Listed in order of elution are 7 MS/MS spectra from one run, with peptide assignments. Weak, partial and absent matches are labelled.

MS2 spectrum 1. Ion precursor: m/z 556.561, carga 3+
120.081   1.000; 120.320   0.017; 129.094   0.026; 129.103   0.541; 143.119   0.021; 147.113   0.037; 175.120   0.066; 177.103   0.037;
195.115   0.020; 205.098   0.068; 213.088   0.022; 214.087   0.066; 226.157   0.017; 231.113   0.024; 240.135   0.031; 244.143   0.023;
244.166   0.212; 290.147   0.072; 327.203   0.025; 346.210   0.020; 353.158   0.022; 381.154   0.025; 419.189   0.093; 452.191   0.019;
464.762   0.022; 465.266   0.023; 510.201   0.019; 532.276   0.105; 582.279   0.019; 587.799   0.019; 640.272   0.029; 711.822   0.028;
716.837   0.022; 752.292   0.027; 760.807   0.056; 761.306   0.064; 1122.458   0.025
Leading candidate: FGEGHEQENTNT(ph)PK
Estimated confidence: more likely than not, 80%
Other candidates: FGEGHEQENT(ph)NTPK (less likely, 5%)
Assigned peaks for the leading candidate: Imm-F (120.08), y1-H2O (129.10), y1 (147.11), a2 (177.10), b2 (205.10), y2-H2O (226.16), y2 (244.17), y3-H3PO4 (327.20), internal GEGH (381.15), internal GHEQ (452.19), y5 (640.27), y13-H3PO4^2 (711.82), y13^2 (760.81), y13^2+i (761.31), y9-H2O (1122.46)

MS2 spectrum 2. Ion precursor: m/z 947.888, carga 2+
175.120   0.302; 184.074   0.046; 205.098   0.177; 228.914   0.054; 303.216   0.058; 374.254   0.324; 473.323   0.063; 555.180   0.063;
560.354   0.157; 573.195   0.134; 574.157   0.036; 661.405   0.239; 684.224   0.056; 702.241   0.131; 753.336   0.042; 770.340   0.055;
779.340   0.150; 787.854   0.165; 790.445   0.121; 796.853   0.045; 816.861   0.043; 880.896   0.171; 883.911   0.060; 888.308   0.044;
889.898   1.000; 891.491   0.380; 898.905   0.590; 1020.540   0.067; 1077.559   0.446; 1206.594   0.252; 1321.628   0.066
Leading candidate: FGSS(ph)DDEGETETSVAKR
Estimated confidence: more likely than not, 65%
Other candidates: FGS(ph)SDDEGETETSVAKR (less likely, 30%)
Assigned peaks for the leading candidate: y1 (175.12), b2 (205.10), y2 (303.22), y3 (374.25), y4 (473.32), y5 (560.35), b5 (574.16), y6 (661.41), y14-H3PO4^2 (753.34), y7 (790.45), y15-H3PO4^2 (796.85), y8 (891.49), precursor-H3PO4^2 (898.91), y9 (1020.54), y10 (1077.56), y11 (1206.59), y12 (1321.63)

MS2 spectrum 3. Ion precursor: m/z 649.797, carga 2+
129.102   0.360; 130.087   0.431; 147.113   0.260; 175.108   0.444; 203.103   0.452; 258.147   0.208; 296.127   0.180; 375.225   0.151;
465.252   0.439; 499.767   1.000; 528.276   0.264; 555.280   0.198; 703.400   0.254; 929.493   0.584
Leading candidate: TTS(ph)PETNLVEK
Estimated confidence: almost certain, 99%
Assigned peaks: y1-H2O (129.10), y1-NH3 (130.09), y1 (147.11), a2 (175.11), b2 (203.10), y2-H2O (258.15), y3 (375.23), y8^2 (465.25), y9-H3PO4^2 (499.77), internal PETNL (555.28), y6 (703.40), y8 (929.49)

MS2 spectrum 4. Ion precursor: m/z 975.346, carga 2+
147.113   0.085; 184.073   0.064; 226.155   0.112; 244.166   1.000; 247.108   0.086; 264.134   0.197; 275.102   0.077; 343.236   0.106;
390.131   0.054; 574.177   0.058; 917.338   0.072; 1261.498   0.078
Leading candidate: QYDS(ph)DGDDDEEEEVPK
Estimated confidence: more likely than not, 80%
Other candidates: QY(ph)DSDGDDDEEEEVPK (less likely, 10%)
Assigned peaks for the leading candidate: y1 (147.11), y2-H2O (226.16), y2 (244.17), a2 (264.13), b2-NH3 (275.10), y3 (343.24), b3-NH3 (390.13), y11 (1261.50)

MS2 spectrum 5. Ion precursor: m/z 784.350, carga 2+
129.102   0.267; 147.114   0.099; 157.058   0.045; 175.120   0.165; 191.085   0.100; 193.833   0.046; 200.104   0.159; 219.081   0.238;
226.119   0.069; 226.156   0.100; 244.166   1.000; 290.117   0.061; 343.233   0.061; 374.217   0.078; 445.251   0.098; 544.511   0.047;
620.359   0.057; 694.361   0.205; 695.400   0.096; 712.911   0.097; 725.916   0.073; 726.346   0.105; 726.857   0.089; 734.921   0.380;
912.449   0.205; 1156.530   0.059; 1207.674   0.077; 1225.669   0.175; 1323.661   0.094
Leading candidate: M(ox)AASTS(ph)IDHLAGAAR
Estimated confidence: about even, 50%
Other candidates: M(ox)AAS(ph)TSIDHLAGAAR (less likely, 25%); M(ox)AAST(ph)SIDHLAGAAR (less likely, 20%)
Assigned peaks for the leading candidate: y1 (175.12), a2 (191.09), b2 (219.08), b3-CH4SO (226.12), b3 (290.12), y4 (374.22), y5 (445.25), y7 (695.40)

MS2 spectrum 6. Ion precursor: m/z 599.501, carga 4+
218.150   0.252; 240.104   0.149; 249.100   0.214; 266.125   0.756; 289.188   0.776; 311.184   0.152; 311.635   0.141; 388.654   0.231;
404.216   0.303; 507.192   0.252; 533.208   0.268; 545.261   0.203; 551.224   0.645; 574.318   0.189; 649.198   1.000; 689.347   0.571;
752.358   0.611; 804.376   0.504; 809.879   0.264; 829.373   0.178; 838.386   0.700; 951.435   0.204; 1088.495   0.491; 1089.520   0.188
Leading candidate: HQT(ph)SDAGDSAEKHFDDAVDAAK
Estimated confidence: about even, 60%
Other candidates: HQTS(ph)DAGDSAEKHFDDAVDAAK (about even, 40%)
Assigned peaks for the leading candidate: y2 (218.15), b2-NH3 (249.10), b2 (266.13), y3 (289.19), b6-H3PO4^2 (311.64), y4 (404.22), b5-H3PO4 (551.22), y6 (574.32), b5 (649.20), y7 (689.35), y14^2 (752.36), y8 (804.38), y15^2 (809.88), y16-H2O^2 (829.37), y16^2 (838.39), y9 (951.44), y10 (1088.50)

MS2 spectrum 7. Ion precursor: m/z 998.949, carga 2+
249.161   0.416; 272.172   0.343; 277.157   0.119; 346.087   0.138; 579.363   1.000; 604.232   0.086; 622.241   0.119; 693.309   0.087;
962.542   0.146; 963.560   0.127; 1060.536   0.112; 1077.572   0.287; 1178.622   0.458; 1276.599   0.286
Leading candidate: YLDDDVTDGGTVS(ph)PPLPR
Estimated confidence: more likely than not, 75%
Other candidates: YLDDDVTDGGT(ph)VSPPLPR (less likely, 10%)
Assigned peaks for the leading candidate: a2 (249.16), y2 (272.17), b2 (277.16), internal DDD (346.09), y5 (579.36), b5-H2O (604.23), b5 (622.24), y10-H3PO4 (962.54), y10 (1060.54), y11-H3PO4 (1077.57), y12-H3PO4 (1178.62), y12 (1276.60)

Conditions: The sample material stems from Caenorhabditis elegans. Sample conditions: material: whole animals, neuronal proteins labelled by TurboID; genotype: pan-neuronal pkc-1(A160E) gain of function; pan-neuronal TurboID; time: young adult; extract: streptavidin-enriched proteins, phosphopeptides. Cleavage enzyme: trypsin. Which instrument and fragmentation? Q Exactive HF and HCD.